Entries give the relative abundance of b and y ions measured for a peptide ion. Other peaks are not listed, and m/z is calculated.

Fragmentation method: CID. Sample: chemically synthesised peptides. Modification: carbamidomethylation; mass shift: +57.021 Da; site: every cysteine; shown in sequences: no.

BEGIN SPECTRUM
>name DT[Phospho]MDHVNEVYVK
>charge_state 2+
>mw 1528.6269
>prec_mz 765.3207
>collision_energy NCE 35
mass | INTENSITY | assignment
:--- | :--- | :---
246.1812 | 5 | y2
297.0482 | 1 | b2
376.2029 | 4 | y6++
390.1251 | 5 | b6++
409.2445 | 16 | y3
428.0887 | 1 | b3
494.2665 | 10 | y8++
508.3130 | 18 | y4
511.6679 | 1 | b8++
551.7800 | 8 | y9++
561.2021 | 3 | b9++
617.3002 | 27 | y10++
637.3555 | 10 | y5
642.7338 | 8 | b10++
680.1746 | 6 | b5
692.2679 | 2 | b11++
707.8073 | 100 | y11++
751.3985 | 22 | y6
779.2430 | 3 | b6
850.4669 | 13 | y7
893.2859 | 2 | b7
987.5258 | 14 | y8
1022.3285 | 7 | b8
1102.5527 | 12 | y9
1121.3970 | 9 | b9
1284.4602 | 5 | b10
1383.5287 | 8 | b11
END SPECTRUM

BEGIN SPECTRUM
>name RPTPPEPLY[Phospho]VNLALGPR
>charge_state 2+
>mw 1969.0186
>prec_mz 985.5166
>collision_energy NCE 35
mass | INTENSITY | assignment
:--- | :--- | :---
329.1932 | 11 | y3
355.2088 | 27 | b3
442.2773 | 12 | y4
452.2616 | 2 | b4
513.3143 | 15 | y5
549.3143 | 3 | b5
566.2654 | 2 | b9++
615.7996 | 2 | b10++
626.3984 | 10 | y6
646.8417 | 3 | y11++
672.8210 | 3 | b11++
678.3569 | 67 | b6
711.3630 | 1 | y12++
729.3630 | 2 | b12++
740.4413 | 8 | y7
759.8895 | 3 | y13++
764.8816 | 7 | b13++
775.4097 | 1 | b7
808.4158 | 15 | y14++
821.4236 | 3 | b14++
839.5098 | 7 | y8
849.9344 | 4 | b15++
858.9396 | 2 | y15++
888.4938 | 5 | b8
898.4608 | 4 | b16++
907.4661 | 7 | y16++
1082.5394 | 4 | y9
1131.5234 | 2 | b9
1195.6235 | 4 | y10
1230.5918 | 2 | b10
1292.6763 | 87 | y11
1344.6348 | 3 | b11
1421.7189 | 12 | y12
1457.7189 | 5 | b12
1518.7716 | 57 | y13
1528.7560 | 6 | b13
1615.8243 | 100 | y14
1641.8400 | 10 | b14
1698.8615 | 88 | b15
1716.8721 | 47 | y15
1795.9143 | 2 | b16
1813.9248 | 3 | y16
END SPECTRUM

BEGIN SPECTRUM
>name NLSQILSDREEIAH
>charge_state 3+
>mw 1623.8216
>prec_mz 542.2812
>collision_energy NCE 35
mass | INTENSITY | assignment
:--- | :--- | :---
228.1343 | 12 | b2
435.2092 | 2 | y7++
478.7253 | 10 | y8++
535.2673 | 6 | y9++
556.3090 | 1 | b5
591.8093 | 5 | y10++
655.8386 | 12 | y11++
669.3930 | 1 | b6
699.3546 | 100 | y12++
699.8648 | 94 | b12++
755.8966 | 2 | y13++
756.4250 | 1 | b7
END SPECTRUM

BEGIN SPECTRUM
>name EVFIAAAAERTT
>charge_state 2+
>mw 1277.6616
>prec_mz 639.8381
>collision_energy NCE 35
mass | INTENSITY | assignment
:--- | :--- | :---
221.1132 | 10 | y2
229.1183 | 4 | b2
360.1878 | 2 | y7++
376.1867 | 10 | b3
377.2143 | 23 | y3
489.2708 | 12 | b4
506.2569 | 43 | y4
525.7825 | 6 | y10++
529.7851 | 43 | b10++
560.3079 | 25 | b5
575.3168 | 2 | y11++
577.2940 | 52 | y5
580.3090 | 100 | b11++
631.3450 | 56 | b6
648.3311 | 34 | y6
702.3821 | 33 | b7
719.3682 | 42 | y7
773.4192 | 32 | b8
790.4053 | 44 | y8
902.4618 | 18 | b9
903.4894 | 19 | y9
1050.5579 | 12 | y10
1058.5629 | 43 | b10
1159.6106 | 9 | b11
END SPECTRUM

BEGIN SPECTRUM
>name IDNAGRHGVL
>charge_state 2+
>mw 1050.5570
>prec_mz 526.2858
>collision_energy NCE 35
mass | INTENSITY | assignment
:--- | :--- | :---
229.1183 | 3 | b2
314.1641 | 2 | b6++
343.1612 | 4 | b3
355.2088 | 3 | y7++
382.6935 | 3 | b7++
411.2043 | 24 | b8++
412.2303 | 45 | y8++
414.1983 | 3 | b4
425.2507 | 4 | y4
460.7385 | 100 | b9++
469.7438 | 28 | y9++
471.2198 | 2 | b5
627.3209 | 5 | b6
638.3733 | 14 | y6
709.4104 | 8 | y7
764.3798 | 7 | b7
821.4012 | 5 | b8
823.4533 | 7 | y8
920.4697 | 2 | b9
938.4802 | 2 | y9
END SPECTRUM